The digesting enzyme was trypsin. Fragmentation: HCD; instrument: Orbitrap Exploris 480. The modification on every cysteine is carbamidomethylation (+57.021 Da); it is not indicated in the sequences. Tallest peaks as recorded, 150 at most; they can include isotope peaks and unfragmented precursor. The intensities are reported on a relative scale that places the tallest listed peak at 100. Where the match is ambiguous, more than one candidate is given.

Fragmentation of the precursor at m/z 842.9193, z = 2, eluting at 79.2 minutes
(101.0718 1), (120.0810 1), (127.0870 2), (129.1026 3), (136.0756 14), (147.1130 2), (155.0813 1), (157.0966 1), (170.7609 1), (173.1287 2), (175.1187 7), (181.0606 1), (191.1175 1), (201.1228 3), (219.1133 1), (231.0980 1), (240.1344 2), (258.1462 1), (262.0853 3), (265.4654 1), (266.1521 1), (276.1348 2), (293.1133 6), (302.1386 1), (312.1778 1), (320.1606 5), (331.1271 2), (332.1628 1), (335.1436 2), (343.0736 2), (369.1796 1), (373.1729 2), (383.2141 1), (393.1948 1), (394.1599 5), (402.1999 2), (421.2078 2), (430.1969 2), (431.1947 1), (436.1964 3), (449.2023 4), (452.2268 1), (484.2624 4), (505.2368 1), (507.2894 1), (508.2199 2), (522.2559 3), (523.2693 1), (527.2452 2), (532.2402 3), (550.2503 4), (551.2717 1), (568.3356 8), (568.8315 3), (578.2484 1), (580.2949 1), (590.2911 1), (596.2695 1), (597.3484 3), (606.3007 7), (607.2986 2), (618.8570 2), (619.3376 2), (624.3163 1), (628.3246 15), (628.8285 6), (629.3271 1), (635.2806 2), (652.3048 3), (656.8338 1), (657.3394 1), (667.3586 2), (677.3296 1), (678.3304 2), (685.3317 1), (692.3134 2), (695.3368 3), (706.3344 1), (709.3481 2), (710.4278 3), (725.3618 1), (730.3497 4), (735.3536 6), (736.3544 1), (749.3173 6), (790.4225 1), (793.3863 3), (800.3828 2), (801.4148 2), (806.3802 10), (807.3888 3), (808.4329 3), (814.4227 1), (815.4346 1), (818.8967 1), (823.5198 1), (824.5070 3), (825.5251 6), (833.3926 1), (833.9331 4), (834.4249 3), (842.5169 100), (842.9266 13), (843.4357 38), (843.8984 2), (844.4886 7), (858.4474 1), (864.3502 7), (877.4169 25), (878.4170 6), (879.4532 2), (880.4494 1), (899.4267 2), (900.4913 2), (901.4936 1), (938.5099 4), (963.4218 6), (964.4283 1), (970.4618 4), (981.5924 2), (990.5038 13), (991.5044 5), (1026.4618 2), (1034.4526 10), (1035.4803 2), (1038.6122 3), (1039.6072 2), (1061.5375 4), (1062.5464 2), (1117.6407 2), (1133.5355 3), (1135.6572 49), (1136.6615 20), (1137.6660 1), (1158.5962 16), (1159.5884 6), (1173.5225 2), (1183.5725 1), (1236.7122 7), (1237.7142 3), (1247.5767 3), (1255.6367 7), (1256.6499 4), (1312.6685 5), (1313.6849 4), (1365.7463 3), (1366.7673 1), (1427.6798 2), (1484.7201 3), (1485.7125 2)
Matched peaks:
173.1287: a2
175.1187: y1
201.1228: b2
240.1344: b3-H2O
258.1462: b3
331.1271: int TGDG
335.1436: y2
373.1729: b4
402.1999: a5
430.1969: b5
436.1964: y3
527.2452: b6
606.3007: y5
607.2986: y5 M+1
628.3246: y12^2+
628.8285: y12^2+ M+1
629.3271: y12^2+ M+2
656.8338: y13^2+
657.3394: y13^2+ M+1
677.3296: b8-H2O
695.3368: b8
735.3536: y6
736.3544: y6 M+1
793.3863: y16^2+
806.3802: y7
807.3888: y7 M+1
808.4329: b9
877.4169: y8
878.4170: y8 M+1
879.4532: b10
880.4494: b10 M+1
990.5038: y9
991.5044: y9 M+1
1061.5375: y10
1062.5464: y10 M+1
1158.5962: y11
1255.6367: y12
1256.6499: y12 M+1
1312.6685: y13
1427.6798: y14
1484.7201: y15
1485.7125: y15 M+1
Top candidate: VTGDGPPAIAAEGLTCR
Confidence: very strong, 99%
PTMs: only the fixed ones
Molecular formula: C70H117N21O25S
Theoretical neutral mass: 1683.8250 Da
Bond coverage: 15 of 16
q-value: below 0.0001
Taxon: Rhizobium johnstonii
Measured neutral mass: 1683.824 Da
Apparently also in the isolation window: GVYETPGGTILLTAHR/2 at m/z 842.96, with b2 157.0966, y2 312.1778, b3 320.1606, y3 383.2141, b4 449.2023, y4 484.2624, b5 550.2503, y5 597.3484, y6 710.4278, y11 1135.6572, y12 1236.7122, y13 1365.7463